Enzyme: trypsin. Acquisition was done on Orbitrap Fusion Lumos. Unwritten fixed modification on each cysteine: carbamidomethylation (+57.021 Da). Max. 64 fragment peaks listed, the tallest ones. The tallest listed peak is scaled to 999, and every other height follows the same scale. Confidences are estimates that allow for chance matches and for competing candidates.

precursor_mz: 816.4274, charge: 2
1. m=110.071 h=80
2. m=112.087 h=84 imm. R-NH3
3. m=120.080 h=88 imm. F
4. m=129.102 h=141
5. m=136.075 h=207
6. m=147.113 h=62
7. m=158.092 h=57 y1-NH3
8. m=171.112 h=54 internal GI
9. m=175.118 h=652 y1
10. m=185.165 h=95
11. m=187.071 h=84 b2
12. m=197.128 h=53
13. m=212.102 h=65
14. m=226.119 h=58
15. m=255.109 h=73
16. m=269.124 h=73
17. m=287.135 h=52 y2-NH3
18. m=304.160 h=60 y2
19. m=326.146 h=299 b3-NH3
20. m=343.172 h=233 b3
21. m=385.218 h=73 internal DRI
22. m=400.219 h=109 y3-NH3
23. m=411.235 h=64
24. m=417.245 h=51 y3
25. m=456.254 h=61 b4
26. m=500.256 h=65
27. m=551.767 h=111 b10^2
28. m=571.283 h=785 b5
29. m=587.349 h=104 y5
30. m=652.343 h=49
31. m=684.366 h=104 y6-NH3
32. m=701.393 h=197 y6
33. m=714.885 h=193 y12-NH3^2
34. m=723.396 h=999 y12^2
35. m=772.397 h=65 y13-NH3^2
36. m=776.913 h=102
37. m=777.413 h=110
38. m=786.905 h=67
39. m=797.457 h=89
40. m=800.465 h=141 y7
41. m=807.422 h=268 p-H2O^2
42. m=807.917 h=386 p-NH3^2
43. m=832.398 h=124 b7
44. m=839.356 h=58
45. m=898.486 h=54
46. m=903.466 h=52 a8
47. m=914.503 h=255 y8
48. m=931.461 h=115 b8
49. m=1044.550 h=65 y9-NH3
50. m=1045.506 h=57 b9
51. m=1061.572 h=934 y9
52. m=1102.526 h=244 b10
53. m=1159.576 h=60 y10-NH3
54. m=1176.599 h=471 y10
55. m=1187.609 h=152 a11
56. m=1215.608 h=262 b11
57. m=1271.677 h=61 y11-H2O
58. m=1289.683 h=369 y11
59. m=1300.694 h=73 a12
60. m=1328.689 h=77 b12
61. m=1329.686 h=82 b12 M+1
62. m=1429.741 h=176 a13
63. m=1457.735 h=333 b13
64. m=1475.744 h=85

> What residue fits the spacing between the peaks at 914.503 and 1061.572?
A residue mass of 147.068, that of phenylalanine (F), matches the observed gap of 147.069.

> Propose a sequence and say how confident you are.
ADRIDFNVNGILER (99%)

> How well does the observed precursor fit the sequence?
The calculated value is m/z 816.4286, and the resulting error is -1.5 ppm.

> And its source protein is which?
Outer membrane vitamin B12 receptor protein (PI172_1432, A0AAD1BJ00), residues 235 to 248; the same sequence is also encoded elsewhere (other genes: 10).

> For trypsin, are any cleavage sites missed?
1 altogether: after R3.

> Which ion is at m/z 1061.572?
m/z 1061.572 = y9; the last 9 residues (FNVNGILER), charge 1+.